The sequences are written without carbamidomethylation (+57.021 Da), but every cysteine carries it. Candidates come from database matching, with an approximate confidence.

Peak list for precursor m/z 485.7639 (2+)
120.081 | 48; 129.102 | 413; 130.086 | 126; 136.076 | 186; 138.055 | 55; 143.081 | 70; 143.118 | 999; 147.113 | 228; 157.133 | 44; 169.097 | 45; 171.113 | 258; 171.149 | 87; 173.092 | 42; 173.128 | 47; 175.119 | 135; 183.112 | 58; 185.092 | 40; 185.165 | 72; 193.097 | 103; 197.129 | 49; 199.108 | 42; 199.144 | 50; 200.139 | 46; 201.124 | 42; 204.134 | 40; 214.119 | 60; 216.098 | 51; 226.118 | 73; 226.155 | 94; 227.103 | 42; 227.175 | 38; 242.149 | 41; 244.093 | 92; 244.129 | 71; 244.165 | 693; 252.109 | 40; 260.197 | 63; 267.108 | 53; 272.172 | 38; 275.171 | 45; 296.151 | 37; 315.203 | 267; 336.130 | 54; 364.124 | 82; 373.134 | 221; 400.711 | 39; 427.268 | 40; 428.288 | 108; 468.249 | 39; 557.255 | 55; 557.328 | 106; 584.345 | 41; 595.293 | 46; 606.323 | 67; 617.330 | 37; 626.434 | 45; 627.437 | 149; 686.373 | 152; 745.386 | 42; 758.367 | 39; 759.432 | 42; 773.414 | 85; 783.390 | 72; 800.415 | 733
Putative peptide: AVNEEIAPK
Est. probability: 99%
Could also be: none
PTMs: none; Calculated monoisotopic mass: 969.5131 Da; Precursor mass error: +0.1 ppm; Matched intensity: 64%; Cleavages seen: 7 of 8; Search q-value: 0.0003
Peak assignments:
120.081 | 48 none; 129.102 | 413 y1-H2O; 130.086 | 126 y1-NH3; 136.076 | 186 none; 138.055 | 55 none; 143.081 | 70 none; 143.118 | 999 a2; 147.113 | 228 y1; 157.133 | 44 none; 169.097 | 45 internal AP; 171.113 | 258 b2; 171.149 | 87 none; 173.092 | 42 none; 173.128 | 47 none; 175.119 | 135 none; 183.112 | 58 none; 185.092 | 40 none; 185.165 | 72 none; 193.097 | 103 none; 197.129 | 49 none; 199.108 | 42 none; 199.144 | 50 none; 200.139 | 46 none; 201.124 | 42 none; 204.134 | 40 none; 214.119 | 60 internal VN; 216.098 | 51 internal NE-CO; 226.118 | 73 none; 226.155 | 94 y2-H2O; 227.103 | 42 none; 227.175 | 38 none; 242.149 | 41 none; 244.093 | 92 internal NE; 244.129 | 71 none; 244.165 | 693 y2; 252.109 | 40 none; 260.197 | 63 none; 267.108 | 53 none; 272.172 | 38 none; 275.171 | 45 none; 296.151 | 37 none; 315.203 | 267 y3; 336.130 | 54 none; 364.124 | 82 none; 373.134 | 221 internal NEE; 400.711 | 39 y7++; 427.268 | 40 none; 428.288 | 108 y4; 468.249 | 39 none; 557.255 | 55 none; 557.328 | 106 y5; 584.345 | 41 none; 595.293 | 46 none; 606.323 | 67 none; 617.330 | 37 none; 626.434 | 45 none; 627.437 | 149 none; 686.373 | 152 y6; 745.386 | 42 none; 758.367 | 39 none; 759.432 | 42 none; 773.414 | 85 none; 783.390 | 72 y7-NH3; 800.415 | 733 y7

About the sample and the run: Sample details: organism: human gut microbiota; material: fecal microbes (stool). Digested with trypsin. Mass spectrometer: Orbitrap Fusion. Fragmentation method: HCD.